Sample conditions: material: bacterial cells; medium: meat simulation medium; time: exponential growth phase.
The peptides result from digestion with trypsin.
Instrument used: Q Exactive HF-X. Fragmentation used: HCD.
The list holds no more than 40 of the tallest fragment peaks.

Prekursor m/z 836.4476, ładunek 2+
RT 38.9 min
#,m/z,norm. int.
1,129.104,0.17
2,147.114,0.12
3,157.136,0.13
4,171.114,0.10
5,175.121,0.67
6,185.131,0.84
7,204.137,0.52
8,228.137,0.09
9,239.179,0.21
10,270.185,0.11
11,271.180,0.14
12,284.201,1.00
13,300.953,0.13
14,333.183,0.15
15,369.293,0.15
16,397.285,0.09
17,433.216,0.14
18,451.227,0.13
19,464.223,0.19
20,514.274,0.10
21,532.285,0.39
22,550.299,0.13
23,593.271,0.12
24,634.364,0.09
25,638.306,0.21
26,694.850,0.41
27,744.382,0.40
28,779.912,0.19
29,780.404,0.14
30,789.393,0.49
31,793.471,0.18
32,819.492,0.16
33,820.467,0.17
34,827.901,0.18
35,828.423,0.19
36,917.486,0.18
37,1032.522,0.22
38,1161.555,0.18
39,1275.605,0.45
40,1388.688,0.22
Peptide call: IAVINEDKPVEMEGK 0.99
PTMs: none
Elemental formula: C72H122N18O25S
Calculated monoisotopic mass: 1670.8549 Da
Intensity explained: 67%
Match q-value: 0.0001
Observed mass: 1670.881 Da
Peak annotations: 129.104 (y1-H2O); 147.114 (y1); 157.136 (a2); 171.114 (AV internal); 185.131 (b2); 204.137 (y2); 228.137 (IN internal); 284.201 (b3); 333.183 (y3); 369.293 (a4); 397.285 (b4); 464.223 (y4); 593.271 (y5); 638.306 (y11++); 694.850 (y12++); 744.382 (y13++); 779.912 (y14++); 789.393 (y7); 917.486 (y8); 1032.522 (y9); 1161.555 (y10); 1275.605 (y11); 1388.688 (y12)